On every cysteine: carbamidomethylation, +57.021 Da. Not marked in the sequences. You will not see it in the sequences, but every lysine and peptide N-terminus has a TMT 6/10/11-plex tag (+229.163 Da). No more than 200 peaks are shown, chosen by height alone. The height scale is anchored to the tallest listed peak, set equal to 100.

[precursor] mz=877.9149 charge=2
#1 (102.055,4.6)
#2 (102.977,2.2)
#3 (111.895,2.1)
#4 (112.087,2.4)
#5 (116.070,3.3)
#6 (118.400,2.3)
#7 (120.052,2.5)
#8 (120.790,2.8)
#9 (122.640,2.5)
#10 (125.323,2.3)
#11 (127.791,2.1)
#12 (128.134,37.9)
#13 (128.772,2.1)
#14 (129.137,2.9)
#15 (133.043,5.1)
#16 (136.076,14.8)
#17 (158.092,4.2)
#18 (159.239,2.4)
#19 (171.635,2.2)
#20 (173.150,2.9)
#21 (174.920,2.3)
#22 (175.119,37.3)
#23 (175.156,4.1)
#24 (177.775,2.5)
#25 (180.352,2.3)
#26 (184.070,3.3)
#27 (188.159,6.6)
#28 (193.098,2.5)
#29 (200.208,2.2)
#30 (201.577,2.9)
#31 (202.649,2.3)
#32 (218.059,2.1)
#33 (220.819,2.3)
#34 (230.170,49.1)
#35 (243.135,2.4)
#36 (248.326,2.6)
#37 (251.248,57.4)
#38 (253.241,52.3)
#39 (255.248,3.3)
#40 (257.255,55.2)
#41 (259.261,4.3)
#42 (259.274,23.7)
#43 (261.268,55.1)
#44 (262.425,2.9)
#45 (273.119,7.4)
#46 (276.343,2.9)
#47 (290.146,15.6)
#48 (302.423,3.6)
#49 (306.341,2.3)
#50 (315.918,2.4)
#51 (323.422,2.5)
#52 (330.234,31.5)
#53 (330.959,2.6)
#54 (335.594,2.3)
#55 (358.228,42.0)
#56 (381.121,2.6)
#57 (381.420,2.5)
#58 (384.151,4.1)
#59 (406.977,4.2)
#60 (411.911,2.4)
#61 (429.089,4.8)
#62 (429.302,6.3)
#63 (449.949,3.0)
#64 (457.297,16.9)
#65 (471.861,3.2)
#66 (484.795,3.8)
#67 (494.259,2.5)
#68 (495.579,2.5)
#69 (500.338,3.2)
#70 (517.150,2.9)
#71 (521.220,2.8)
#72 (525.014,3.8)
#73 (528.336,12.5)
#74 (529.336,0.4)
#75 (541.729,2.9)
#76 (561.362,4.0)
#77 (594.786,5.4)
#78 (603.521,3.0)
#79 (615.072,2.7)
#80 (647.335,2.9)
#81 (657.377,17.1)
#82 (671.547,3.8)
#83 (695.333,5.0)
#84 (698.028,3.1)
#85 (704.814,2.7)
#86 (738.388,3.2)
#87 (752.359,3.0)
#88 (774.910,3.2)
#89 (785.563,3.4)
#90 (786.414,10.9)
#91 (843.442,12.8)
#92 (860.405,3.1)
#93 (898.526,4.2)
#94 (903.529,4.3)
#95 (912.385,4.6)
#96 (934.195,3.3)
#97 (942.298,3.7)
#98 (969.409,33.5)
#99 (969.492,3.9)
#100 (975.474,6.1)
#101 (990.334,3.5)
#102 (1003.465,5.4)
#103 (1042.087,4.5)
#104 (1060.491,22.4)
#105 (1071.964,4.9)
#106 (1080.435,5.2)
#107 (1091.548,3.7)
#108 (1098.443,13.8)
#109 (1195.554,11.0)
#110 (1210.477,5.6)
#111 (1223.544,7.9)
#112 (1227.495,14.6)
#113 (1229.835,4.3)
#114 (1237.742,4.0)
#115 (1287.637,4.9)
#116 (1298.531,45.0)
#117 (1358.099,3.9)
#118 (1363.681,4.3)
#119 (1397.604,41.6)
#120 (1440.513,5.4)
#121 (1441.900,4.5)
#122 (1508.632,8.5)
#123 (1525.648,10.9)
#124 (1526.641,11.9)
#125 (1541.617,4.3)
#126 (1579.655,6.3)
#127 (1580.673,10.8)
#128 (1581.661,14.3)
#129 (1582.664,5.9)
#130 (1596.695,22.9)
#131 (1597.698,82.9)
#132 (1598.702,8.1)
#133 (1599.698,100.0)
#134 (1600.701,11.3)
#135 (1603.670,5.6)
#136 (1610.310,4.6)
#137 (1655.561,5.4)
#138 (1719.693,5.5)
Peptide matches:
1. QVAEEGCGYLEDR - 0.99
Error: +0.5 ppm; Bond coverage: 11 of 12; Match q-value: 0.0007; Protein match: Glutamine synthetase (MGAL_10B038405, A0A8B6F225); Taxon: Mytilus galloprovincialis; Precursor neutral mass: 1753.815 Da; Stretches of unproven order: L10-E11
Peak assignments: y1 at 175.119; y2 at 290.146; y5 at 695.333; y6 at 752.359; y7 at 912.385; y8 at 969.409; y9 at 1098.443; y10 at 1227.495; y11 at 1298.531; y12 at 1397.604; b1 at 358.228; b2 at 457.297; b3 at 528.336; b4 at 657.377; b5 at 786.414; b6 at 843.442; b7 at 1003.465; b8 at 1060.491; b9 at 1223.544; y1-NH3 at 158.092; y2-NH3 at 273.119; y9-H2O at 1080.435; y10-NH3 at 1210.477; a1 at 330.234; a2 at 429.302; a3 at 500.338; a7 at 975.474; a9 at 1195.554; internal CGY at 381.121; Imm-E at 102.055; Imm-R-NH3 at 112.087; Imm-C(cam) at 133.043; Imm-Y at 136.076; whole tag at 230.170; reporter ion at 128.134; reporter ion at 129.137; b3 13C at 529.336

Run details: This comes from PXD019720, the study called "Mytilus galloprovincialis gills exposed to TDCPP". The origin of the sample is Mytilus galloprovincialis. Sample conditions: run type: fraction series; material: gills; mixed conditions: control, solvent control (acetone) and TDCPP 10 µg/L at 7 and 28 days; extract: high pH reversed-phase peptide fraction; fraction: fraction 1. enzyme=trypsin. Spectra from LTQ Orbitrap Elite.